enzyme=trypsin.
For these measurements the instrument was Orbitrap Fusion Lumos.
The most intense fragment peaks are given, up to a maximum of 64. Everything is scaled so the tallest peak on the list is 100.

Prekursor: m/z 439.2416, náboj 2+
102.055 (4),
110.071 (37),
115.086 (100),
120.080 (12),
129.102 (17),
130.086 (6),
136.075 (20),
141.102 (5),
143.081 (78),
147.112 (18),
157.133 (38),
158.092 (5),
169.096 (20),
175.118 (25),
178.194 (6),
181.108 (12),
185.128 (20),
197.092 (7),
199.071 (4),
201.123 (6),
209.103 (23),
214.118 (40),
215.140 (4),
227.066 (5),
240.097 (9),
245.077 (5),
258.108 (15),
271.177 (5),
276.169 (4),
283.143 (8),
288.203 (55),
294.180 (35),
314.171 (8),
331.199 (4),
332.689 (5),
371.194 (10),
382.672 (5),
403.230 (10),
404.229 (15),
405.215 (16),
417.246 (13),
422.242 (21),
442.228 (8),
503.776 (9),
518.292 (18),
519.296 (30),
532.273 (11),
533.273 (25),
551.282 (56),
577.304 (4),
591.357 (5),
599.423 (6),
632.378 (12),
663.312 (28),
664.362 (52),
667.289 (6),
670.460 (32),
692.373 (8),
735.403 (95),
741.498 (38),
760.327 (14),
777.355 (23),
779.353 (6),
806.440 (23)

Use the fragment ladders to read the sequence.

At charge 2+, a precursor m/z of 439.2416 gives a neutral mass of 876.469 Da.

y ions: C-terminus first, starting mass water plus a proton (19.018):
y1 147.112: +128.094 = K
y2 294.180: +147.068 = F
y3 422.242: +128.062 = Q
y4 551.282: +129.040 = E
y5 664.362: +113.080 = L/I
y6 735.403: +71.041 = A
y7 806.440: +71.037 = A
Subtracting the last y ion from MH+: 71.04 = A

From the N-terminus, the b series, with one proton (1.007) as its origin:
b2 143.081: +142.074 = possibly A + A
b3 214.118: +71.037 = A

Spectrum assigned to AAALEQFK (calc. 876.471 Da). These steps cannot tell L from I.

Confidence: 99%
Fragment assignments:
m/z 147.112: y1
m/z 294.180: y2
m/z 422.242: y3
m/z 551.282: y4
m/z 664.362: y5
m/z 332.689: y5++
m/z 735.403: y6
m/z 806.440: y7
m/z 143.081: b2
m/z 214.118: b3
m/z 129.102: y1-H2O
m/z 130.086: y1-NH3
m/z 276.169: y2-H2O
m/z 404.229: y3-H2O
m/z 405.215: y3-NH3
m/z 533.273: y4-H2O
m/z 115.086: a2
m/z 157.133: internal AL-CO
m/z 185.128: internal AL
m/z 240.097: internal EQ-H2O
m/z 258.108: internal EQ
m/z 314.171: internal ALE
m/z 371.194: internal LEQ
m/z 442.228: internal ALEQ
m/z 102.055: immonium E
m/z 120.080: immonium F